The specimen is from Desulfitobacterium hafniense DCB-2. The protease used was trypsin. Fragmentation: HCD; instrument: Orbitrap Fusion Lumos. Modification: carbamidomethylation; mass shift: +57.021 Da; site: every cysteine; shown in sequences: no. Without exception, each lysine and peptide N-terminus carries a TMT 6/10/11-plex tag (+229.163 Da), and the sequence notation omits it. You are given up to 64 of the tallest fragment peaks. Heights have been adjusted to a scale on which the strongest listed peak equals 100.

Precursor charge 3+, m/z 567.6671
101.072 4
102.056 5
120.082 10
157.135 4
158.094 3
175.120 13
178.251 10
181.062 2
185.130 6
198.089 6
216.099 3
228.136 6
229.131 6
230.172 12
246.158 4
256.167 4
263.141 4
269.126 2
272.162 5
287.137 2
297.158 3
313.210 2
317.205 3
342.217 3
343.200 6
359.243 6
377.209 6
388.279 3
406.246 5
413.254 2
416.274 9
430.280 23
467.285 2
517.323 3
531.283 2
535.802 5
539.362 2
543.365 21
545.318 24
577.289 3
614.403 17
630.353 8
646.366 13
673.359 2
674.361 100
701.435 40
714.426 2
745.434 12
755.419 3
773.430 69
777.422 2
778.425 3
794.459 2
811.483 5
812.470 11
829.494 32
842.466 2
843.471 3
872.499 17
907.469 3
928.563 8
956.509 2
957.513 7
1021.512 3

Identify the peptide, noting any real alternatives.
SVEEVVQSAIAIAR (0.99)

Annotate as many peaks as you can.
m/z 674.361: b4
m/z 773.430: b5
m/z 701.435: y7
m/z 829.494: y8
m/z 545.318: b3
m/z 430.280: y4
m/z 543.365: y5
m/z 872.499: b6
m/z 614.403: y6
m/z 646.366: a4
m/z 175.120: y1
m/z 745.434: a5
m/z 230.172: whole tag
m/z 812.470: y8-NH3
m/z 416.274: b2
m/z 928.563: y9
m/z 228.136: VQ internal
m/z 229.131: y2-NH3
m/z 359.243: y3
m/z 185.130: AI internal
m/z 198.089: QS-H2O internal
m/z 343.200: SAIA internal
m/z 406.246: y8-H2O²⁺
m/z 811.483: y8-H2O
m/z 272.162: SAI internal
m/z 102.056: immonium E
m/z 246.158: y2
m/z 157.135: AI-CO internal
m/z 101.072: immonium Q
m/z 256.167: AIA internal
m/z 517.323: a3
m/z 317.205: b1
m/z 755.419: b5-H2O
m/z 388.279: a2
m/z 216.099: QS internal
m/z 158.094: y1-NH3
m/z 342.217: y3-NH3
m/z 269.126: QSA-H2O internal
m/z 287.137: QSA internal
m/z 413.254: y4-NH3

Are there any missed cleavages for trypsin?
None were missed.